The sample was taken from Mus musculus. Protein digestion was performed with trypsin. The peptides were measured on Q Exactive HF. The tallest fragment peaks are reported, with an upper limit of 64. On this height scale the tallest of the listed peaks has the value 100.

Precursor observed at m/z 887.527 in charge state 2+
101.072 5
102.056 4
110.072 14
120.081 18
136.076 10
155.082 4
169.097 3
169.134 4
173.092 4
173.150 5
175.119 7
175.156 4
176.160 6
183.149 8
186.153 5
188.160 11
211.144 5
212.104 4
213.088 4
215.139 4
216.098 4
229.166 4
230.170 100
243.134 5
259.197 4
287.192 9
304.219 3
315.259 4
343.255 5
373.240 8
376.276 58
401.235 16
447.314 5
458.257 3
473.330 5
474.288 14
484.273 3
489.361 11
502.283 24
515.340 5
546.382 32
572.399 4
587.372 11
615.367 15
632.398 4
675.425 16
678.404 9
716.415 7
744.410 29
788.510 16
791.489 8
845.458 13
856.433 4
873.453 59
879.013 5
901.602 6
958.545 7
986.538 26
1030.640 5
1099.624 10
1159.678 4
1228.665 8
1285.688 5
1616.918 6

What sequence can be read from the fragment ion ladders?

Precursor at m/z 887.527 and 2+, hence neutral mass 1773.039 Da.

y ions, from the C-terminus, starting at water plus a proton (19.018):
y1 376.276: +357.258 = K(+229.16)
y2 489.361: +113.085 = L/I
y3 546.382: +57.021 = G
y4 675.425: +129.043 = E
y5 788.510: +113.085 = L/I
y6 901.602: +113.092 = L/I
y7 1030.640: +129.038 = E
y8 1159.678: +129.038 = E
MH+ minus the last y ion: 614.37 = a gap, not read here

Reading the b ions from the N-terminus, with a proton (1.007) as the start:
b1 287.192: +286.185 = G with the terminal +229.16
b2 401.235: +114.043 = N
b3 502.283: +101.048 = T
b4 615.367: +113.084 = L/I
b5 744.410: +129.043 = E
b6 873.453: +129.043 = E
b7 986.538: +113.085 = L/I
b8 1099.624: +113.086 = L/I
b9 1228.665: +129.041 = E
b10 1285.688: +57.023 = G
Last b ion to MH+ minus water: 470.35 = a gap that fits K(+229.16) + L/I (order open)

Calculated mass 1773.029 Da; matched peptide [+229.1629]-GNTLEEILEGLK[+229.1629]. These steps cannot tell L from I.

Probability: 0.99
Fragment annotation: immonium E 102.06, int. TL 215.14, int. NT 216.10, intact tag 230.17, int. LE 243.13, a1 259.20, b1 287.19, a2 373.24, y1 376.28, b2 401.24, a3 474.29, b3-H2O 484.27, y2 489.36, b3 502.28, y3 546.38, a4 587.37, b4 615.37, y4 675.43, y10-H2O(2+) 678.40, a5 716.42, b5 744.41, y5 788.51, a6 845.46, b6-NH3 856.43, b6 873.45, prec-NH3(2+) 879.01, y6 901.60, a7 958.55, b7 986.54, y7 1030.64, b8 1099.62, y8 1159.68, b9 1228.67, b10 1285.69